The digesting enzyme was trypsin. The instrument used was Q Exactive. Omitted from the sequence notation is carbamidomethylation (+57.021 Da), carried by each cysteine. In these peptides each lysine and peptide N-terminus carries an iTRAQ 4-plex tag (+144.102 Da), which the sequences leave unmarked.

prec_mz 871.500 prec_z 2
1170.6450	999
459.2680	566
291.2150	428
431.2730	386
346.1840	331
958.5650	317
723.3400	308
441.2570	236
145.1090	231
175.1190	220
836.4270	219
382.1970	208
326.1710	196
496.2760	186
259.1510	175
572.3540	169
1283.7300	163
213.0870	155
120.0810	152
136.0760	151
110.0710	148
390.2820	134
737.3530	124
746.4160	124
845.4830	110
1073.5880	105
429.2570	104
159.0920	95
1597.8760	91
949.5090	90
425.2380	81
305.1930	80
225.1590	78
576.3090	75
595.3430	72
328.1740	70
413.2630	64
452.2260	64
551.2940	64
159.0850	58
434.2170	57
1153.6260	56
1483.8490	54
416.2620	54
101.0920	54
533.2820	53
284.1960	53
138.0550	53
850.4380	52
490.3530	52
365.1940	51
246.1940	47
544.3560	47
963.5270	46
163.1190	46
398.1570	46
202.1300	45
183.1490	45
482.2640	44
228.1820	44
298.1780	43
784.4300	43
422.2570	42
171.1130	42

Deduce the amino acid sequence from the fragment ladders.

The precursor at m/z 871.500 with charge 2+ has a neutral mass of 1740.985 Da.

y series, C-terminal end first, starting from the mass of water plus a proton (19.018):
y1 175.1190: +156.1012 = R
y ion 576.3090: +401.1900 = a gap, left open
y ion 746.4160: +170.1070 = a mass that would fit A + V, or G + L/I
y ion 845.4830: +99.0670 = V
y ion 958.5650: +113.0820 = L/I
y ion 1073.5880: +115.0230 = D
y ion 1170.6450: +97.0570 = P
y ion 1283.7300: +113.0850 = L/I
y ion 1483.8490: +200.1190 = a mass that would fit L/I + S, or T + V
End of the y ladder to MH+: 258.14 = N with the terminal +144.10

b ions read from the N-terminal end; the starting point is a proton (1.007):
b1 259.1510: +258.1437 = N with the terminal +144.10
b2 346.1840: +87.0330 = S
b3 459.2680: +113.0840 = L/I
b4 572.3540: +113.0860 = L/I
b6 784.4300: +212.0760 = a mass that would fit D + P

What the steps support is NSLLPDLV<gap 170.1070><gap 401.1900>R; they leave the rest open. Any L could be I.

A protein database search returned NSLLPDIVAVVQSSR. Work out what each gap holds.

AV weighs 170.106, for the gap of 170.1070.
VQSS weighs 401.191, for the gap of 401.1900.
Its calculated mass is 1740.986 Da, and the precursor gives 1740.985.

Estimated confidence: 0.99
Assigned peaks:
m/z 145.1090: cleaved tag
m/z 171.1130: internal-VA
m/z 175.1190: y(1)
m/z 213.0870: internal-PD
m/z 259.1510: b(1)
m/z 284.1960: internal-IVA
m/z 326.1710: internal-LPD
m/z 328.1740: b(2)-H2O
m/z 346.1840: b(2)
m/z 365.1940: y(7)-NH3²⁺
m/z 425.2380: internal-PDIV
m/z 431.2730: a(3)
m/z 441.2570: b(3)-H2O
m/z 459.2680: b(3)
m/z 496.2760: internal-PDIVA
m/z 544.3560: a(4)
m/z 572.3540: b(4)
m/z 576.3090: y(5)
m/z 595.3430: internal-PDIVAV
m/z 746.4160: y(7)
m/z 784.4300: b(6)
m/z 845.4830: y(8)
m/z 958.5650: y(9)
m/z 1073.5880: y(10)
m/z 1153.6260: y(11)-NH3
m/z 1170.6450: y(11)
m/z 1283.7300: y(12)
m/z 1483.8490: y(14)